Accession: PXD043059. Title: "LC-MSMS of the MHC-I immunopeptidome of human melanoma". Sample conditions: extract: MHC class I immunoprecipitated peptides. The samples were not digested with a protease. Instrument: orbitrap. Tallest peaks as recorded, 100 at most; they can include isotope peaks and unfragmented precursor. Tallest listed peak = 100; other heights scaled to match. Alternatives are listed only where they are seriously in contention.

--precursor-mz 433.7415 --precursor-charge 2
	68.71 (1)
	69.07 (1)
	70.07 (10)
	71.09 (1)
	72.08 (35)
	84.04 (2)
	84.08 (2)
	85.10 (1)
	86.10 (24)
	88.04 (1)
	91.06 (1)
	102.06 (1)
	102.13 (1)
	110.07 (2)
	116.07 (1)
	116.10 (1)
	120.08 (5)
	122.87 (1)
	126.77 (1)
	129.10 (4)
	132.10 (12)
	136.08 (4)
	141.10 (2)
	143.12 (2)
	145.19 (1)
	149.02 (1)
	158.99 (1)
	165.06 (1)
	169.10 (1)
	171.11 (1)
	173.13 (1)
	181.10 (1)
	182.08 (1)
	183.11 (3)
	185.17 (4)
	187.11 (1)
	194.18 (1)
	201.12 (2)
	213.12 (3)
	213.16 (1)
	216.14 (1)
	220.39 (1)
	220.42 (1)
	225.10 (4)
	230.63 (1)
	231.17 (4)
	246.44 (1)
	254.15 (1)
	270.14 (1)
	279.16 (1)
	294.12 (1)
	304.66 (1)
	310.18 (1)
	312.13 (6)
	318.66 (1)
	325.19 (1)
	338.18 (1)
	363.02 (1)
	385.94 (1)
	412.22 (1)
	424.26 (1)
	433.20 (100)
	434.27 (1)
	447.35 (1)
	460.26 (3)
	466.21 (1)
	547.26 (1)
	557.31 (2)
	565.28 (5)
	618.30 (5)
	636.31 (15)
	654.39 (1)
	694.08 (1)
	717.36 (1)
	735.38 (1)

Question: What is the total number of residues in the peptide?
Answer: The peptide is 9 residues long.

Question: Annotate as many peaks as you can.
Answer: Imm-P at 70.07; Imm-V at 72.08; Imm-L/I at 86.10; Imm-H at 110.07; y1 at 132.10; VA-CO internal at 143.12; VA internal at 171.11; y2-H2O at 213.16; b2 at 225.10; y2 at 231.17; PGV internal at 254.15; b3-H2O at 294.12; b3 at 312.13; b7++ at 318.66; PGVA internal at 325.19; b5 at 466.21; b6-H2O at 547.26; b6 at 565.28; b7-H2O at 618.30; b7 at 636.31; b8 at 735.38

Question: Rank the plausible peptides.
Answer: SHSPGVAVI (very high)

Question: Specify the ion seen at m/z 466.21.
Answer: The peak at m/z 466.21 is b5: the first 5 residues (SHSPG), charge 1+.

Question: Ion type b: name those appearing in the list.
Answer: b2, b3, b5, b6, b7 and b8.

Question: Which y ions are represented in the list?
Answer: y1 and y2.

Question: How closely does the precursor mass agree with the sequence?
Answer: Referenced to the computed m/z of 433.7402, the error is +3.1 ppm.